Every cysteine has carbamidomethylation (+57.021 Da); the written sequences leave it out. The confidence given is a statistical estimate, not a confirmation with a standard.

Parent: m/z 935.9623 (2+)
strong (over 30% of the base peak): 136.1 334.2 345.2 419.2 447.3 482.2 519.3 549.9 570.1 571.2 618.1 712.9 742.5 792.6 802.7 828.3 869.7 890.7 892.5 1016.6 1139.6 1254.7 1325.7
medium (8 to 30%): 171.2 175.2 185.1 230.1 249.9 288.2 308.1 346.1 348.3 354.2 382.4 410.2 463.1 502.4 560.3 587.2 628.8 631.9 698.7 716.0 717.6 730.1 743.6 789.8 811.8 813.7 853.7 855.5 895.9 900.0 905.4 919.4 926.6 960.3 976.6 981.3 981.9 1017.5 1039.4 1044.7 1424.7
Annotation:
  175.2 y1
  288.2 y2
  419.2 y3
  742.5 y6
  905.4 y7
  976.6 y8
  1139.6 y9
  1254.7 y10
  1325.7 y11
  1424.7 y12
  712.9 y12 2+
  171.2 b2
  334.2 b3
  447.3 b4
  792.6 b14 2+
  136.1 imm(Y)
Putative peptide: VAYLVADYAYGHEMLR, probability 99%
Molecular formula: C86H127N21O24S | Theoretical neutral mass: 1869.9084 Da | Mass error: +0.9 ppm | Matched intensity: 35% | Backbone bonds with an ion: 12 of 15 | Species: Methylorubrum extorquens

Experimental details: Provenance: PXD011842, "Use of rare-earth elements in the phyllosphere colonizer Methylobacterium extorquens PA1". Sample species: Methylorubrum extorquens PA1. Enzyme: trypsin. Fragment spectra were generated by HCD and measured on Orbitrap Fusion. Fragment tolerance: 0.5 m/z.